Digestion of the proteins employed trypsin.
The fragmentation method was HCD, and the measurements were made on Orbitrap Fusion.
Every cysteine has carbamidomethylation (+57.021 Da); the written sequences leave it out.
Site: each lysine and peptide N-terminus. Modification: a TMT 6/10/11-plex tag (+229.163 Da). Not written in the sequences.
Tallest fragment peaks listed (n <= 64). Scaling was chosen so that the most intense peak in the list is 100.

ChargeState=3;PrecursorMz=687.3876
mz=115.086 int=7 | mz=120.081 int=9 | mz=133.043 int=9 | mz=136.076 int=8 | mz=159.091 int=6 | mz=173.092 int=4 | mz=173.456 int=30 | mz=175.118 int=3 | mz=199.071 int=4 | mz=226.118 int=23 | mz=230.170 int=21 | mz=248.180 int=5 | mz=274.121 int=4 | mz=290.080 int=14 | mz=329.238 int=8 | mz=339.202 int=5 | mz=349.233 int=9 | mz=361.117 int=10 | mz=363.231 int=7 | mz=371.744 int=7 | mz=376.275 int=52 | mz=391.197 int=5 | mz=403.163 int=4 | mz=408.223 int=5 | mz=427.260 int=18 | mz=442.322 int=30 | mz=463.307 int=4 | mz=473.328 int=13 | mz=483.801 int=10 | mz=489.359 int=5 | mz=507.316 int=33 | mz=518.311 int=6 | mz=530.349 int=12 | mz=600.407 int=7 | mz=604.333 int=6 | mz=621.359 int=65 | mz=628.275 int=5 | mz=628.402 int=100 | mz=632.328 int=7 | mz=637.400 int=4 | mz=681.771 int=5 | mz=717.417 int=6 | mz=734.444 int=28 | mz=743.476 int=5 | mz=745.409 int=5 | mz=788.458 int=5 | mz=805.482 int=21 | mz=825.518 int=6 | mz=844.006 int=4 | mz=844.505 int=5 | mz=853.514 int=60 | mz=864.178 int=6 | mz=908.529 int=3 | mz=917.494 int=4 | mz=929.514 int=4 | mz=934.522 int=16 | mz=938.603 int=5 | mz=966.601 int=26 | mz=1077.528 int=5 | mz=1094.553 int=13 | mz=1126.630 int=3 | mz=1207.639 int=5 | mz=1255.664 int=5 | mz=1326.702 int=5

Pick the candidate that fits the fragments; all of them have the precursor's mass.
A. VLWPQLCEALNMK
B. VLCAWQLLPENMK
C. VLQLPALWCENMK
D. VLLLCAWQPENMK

It's A: VLWPQLCEALNMK. A count of matched b and y ions gives 16 for A, 5 for B, 5 for C and 5 for D.

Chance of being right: 0.99
Fragment annotation:
376.275,y1
507.316,y2
621.359,y3
734.444,y4
805.482,y5
934.522,y6
1094.553,y7
1207.639,y8
329.238,b1
442.322,b2
628.402,b3
853.514,b5
966.601,b6
1126.630,b7
1255.664,b8
1326.702,b9
717.417,y4-NH3
788.458,y5-NH3
917.494,y6-NH3
1077.528,y7-NH3
600.407,a3
825.518,a5
938.603,a6
226.118,int PQ
274.121,int LC
290.080,int CE
339.202,int PQL
361.117,int CEA
403.163,int LCE
628.275,int PQLCE
133.043,imm(C(cam))
159.091,imm(W)
230.170,tag ion